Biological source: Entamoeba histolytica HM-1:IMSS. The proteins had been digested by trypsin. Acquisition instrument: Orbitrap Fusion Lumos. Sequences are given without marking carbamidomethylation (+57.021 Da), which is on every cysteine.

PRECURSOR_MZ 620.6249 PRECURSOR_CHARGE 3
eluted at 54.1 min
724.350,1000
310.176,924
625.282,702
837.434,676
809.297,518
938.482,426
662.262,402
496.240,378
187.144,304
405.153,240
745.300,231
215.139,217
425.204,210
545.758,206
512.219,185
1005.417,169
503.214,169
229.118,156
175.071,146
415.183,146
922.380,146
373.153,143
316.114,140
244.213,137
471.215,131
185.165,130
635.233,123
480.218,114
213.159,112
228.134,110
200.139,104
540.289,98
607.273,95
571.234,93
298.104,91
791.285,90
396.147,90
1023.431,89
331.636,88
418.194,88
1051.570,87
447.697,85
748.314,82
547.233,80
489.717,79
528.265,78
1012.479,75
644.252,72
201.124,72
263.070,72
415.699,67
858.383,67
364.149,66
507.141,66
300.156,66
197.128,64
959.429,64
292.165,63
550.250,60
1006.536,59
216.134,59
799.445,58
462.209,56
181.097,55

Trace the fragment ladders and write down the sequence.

Neutral precursor mass: 1858.853 Da, from m/z 620.6249 at charge 3+.

y ladder as read from the C-terminus, with water plus a proton (19.018) as the base:
y2 310.176: +291.158 = tentatively K + Y, order unknown
y3 425.204: +115.028 = D
y4 496.240: +71.036 = A
y5 625.282: +129.042 = E
y6 724.350: +99.068 = V
y7 837.434: +113.084 = L/I
y8 938.482: +101.048 = T
y9 1051.570: +113.088 = L/I
The whole peptide (MH+) lies 808.29 above the last y ion, matching a gap, left open

b ladder from the N-terminus, baseline proton = 1.007:
b2 175.071: +174.064 = tentatively S + S
b4 418.194: +243.123 = tentatively D + K, or R + S, order unknown
b5 547.233: +129.039 = E
b6 662.262: +115.029 = D
b7 809.297: +147.035 = M(+15.99)
b8 922.380: +113.083 = L/I
b9 1023.431: +101.051 = T

These steps get as far as <174.064><243.123>EDM[Oxidation]LTLVEAD<291.158>, leaving the gaps open. Leu and Ile weigh the same, so both are written L.

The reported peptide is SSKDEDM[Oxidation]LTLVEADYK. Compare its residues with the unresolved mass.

Gap 174.064 -> SS (174.064)
Gap 243.123 -> KD (243.122)
Gap 291.158 -> YK (291.158)
Total: 1858.851 Da calculated, 1858.853 Da from the precursor.

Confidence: 0.99
Annotated peaks:
mz,ion
175.071,b(2)
185.165,internal LV-28
187.144,internal LT-28
197.128,internal LT-18
201.124,internal VE-28
213.159,internal LV
215.139,internal LT
216.134,internal SK
229.118,internal VE
263.070,internal DM[Oxidation]
292.165,y(2)-18
298.104,internal EAD-18
300.156,internal VEA
310.176,y(2)
316.114,internal EAD
331.636,b(6)(2+)
396.147,b(7)-18(2+)
405.153,b(7)(2+)
415.183,internal VEAD
418.194,b(4)
425.204,y(3)
496.240,y(4)
503.214,b(9)-18(2+)
507.141,internal DEDM[Oxidation]
512.219,b(9)(2+)
547.233,b(5)
607.273,y(5)-18
625.282,y(5)
644.252,b(6)-18
662.262,b(6)
724.350,y(6)
745.300,b(7)-64
791.285,b(7)-18
809.297,b(7)
837.434,y(7)
858.383,b(8)-64
922.380,b(8)
938.482,y(8)
959.429,b(9)-64
1005.417,b(9)-18
1023.431,b(9)
1051.570,y(9)